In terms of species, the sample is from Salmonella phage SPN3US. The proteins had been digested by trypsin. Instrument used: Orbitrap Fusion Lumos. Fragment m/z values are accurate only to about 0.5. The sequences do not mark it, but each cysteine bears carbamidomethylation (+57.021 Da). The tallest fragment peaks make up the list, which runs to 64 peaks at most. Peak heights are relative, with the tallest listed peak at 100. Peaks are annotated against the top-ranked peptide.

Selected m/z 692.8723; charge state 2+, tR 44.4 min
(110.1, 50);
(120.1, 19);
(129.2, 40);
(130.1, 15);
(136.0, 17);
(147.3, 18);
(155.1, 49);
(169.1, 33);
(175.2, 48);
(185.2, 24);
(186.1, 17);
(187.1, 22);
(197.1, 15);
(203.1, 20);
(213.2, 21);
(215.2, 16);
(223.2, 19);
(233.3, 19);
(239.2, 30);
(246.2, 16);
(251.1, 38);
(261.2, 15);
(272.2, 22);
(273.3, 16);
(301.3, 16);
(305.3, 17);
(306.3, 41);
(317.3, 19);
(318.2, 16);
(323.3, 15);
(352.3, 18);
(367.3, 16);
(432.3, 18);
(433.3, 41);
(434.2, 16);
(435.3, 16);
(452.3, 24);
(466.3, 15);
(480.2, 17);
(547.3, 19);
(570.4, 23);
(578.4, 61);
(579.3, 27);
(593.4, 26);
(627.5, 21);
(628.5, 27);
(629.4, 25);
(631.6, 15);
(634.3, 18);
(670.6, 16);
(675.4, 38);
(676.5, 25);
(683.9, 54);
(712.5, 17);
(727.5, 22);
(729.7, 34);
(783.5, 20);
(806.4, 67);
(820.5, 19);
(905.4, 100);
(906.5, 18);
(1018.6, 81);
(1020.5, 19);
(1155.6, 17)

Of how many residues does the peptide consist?
Peptide length = 12 residues.

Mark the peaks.
* 175.2 = y1 +R
* 306.3 = y2 +M
* 593.4 = y5 +ASE
* 806.4 = y7 +NV
* 905.4 = y8 +V
* 1018.6 = y9 +L
* 1155.6 = y10 +H
* 578.4 = y10++
* 367.3 = b3 +KTH
* 480.2 = b4 +L
* 213.2 = b2-NH3
* 452.3 = a4
* 675.4 = b6-H2O or y6-NH3
* 683.9 = parent-H2O++
* 110.1 = imm(H)
* 906.5 = y8 M+1

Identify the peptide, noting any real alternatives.
KTHLVNVASEMR (confidence 0.99)

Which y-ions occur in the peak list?
y1, y2, y5, y7, y8, y9 and y10.

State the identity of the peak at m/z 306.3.
m/z 306.3: y2, the last 2 residues (MR), charge 1+.

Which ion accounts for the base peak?
Ion: y8. m/z: 905.4. Corresponds to the last 8 residues (VNVASEMR), charge 1+.

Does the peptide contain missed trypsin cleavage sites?
The missed-cleavage count is 1, with no cut after K1.